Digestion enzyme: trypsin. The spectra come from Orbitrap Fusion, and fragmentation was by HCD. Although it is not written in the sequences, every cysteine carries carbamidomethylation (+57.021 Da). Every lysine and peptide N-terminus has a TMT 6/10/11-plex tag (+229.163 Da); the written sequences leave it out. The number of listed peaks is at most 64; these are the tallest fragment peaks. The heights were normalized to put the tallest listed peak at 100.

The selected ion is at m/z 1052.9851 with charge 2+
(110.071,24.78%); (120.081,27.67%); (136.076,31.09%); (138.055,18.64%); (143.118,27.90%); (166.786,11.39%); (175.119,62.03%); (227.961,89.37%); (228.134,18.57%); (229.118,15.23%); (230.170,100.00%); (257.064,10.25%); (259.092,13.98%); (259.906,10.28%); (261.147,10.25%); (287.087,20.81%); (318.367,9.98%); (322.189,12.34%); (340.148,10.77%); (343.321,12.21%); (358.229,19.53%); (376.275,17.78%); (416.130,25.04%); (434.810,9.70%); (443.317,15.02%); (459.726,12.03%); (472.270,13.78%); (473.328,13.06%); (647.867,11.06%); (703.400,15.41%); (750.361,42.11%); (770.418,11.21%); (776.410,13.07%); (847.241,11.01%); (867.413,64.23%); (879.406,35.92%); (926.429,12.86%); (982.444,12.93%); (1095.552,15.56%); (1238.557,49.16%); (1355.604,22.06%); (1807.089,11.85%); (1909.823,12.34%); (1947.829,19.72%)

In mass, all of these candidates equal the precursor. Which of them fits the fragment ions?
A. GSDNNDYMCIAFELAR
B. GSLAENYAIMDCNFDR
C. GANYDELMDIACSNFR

C, that is, GANYDELMDIACSNFR. Match counts for b and y ions: 1 for A, 1 for B and 10 for C.

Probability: 99%
Identified fragments:
120.081,imm. F
136.076,imm. Y
175.119,y1
230.170,tag ion
322.189,y2
358.229,b2
472.270,b3
750.361,b5
867.413,y7
879.406,b6
982.444,y8
1238.557,b9
1355.604,y11